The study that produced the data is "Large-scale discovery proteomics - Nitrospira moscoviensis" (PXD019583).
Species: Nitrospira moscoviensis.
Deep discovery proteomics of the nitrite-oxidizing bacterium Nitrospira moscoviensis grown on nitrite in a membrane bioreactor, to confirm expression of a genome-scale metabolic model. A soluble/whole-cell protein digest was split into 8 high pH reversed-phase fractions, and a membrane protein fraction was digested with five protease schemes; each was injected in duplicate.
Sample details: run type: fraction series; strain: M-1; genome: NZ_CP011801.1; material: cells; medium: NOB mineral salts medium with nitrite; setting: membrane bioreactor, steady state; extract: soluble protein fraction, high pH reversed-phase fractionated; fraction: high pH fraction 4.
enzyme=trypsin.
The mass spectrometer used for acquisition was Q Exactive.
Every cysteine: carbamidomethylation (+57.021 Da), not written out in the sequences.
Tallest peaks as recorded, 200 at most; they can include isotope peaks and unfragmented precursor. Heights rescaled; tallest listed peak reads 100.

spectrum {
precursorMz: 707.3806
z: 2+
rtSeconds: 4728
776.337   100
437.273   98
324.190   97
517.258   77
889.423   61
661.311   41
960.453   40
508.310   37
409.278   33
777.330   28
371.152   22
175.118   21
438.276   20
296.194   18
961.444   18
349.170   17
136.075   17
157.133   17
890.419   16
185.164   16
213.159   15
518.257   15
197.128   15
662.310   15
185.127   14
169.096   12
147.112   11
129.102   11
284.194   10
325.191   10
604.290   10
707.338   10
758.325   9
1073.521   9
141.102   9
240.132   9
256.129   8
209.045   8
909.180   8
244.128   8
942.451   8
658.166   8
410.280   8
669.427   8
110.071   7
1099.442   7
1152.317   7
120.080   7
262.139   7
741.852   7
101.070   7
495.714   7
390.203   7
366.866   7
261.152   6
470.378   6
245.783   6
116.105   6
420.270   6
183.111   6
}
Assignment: QIVLAIDGSPASDK (prob. 99%)
Modifications: none
Chemical formula: C61H104N16O22
Precursor mass error: -3.2 ppm
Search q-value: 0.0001
Protein: Putative Universal stress protein UspA (NITMOv2_3819, A0A0K2GH77)
Position in protein: 154-167
Organism: Nitrospira moscoviensis
Order not shown by the fragments: Q1-L4, P10-A11
Peak assignments: 776.34 = y8, 437.27 = b4-17, 324.19 = b3-17, 517.26 = y5, 889.42 = y9, 661.31 = y7, 960.45 = y10, 508.31 = b5-17, 371.15 = internal-PASD, 438.28 = b4-17 13C, 349.17 = y3, 157.13 = internal-LA-28, 890.42 = y9 13C, 185.16 = internal-IV-28, 213.16 = internal-IV, 518.26 = y5 13C, 662.31 = y7 13C, 185.13 = internal-LA, 169.10 = internal-PA, 147.11 = y1, 129.10 = y1-18, 284.19 = internal-VLA, 325.19 = b3-17 13C, 604.29 = y6, 758.33 = y8-18, 141.10 = internal-PA-28, 256.13 = internal-SPA, 244.13 = y2-18, 942.45 = y10-18, 262.14 = y2, 101.07 = a1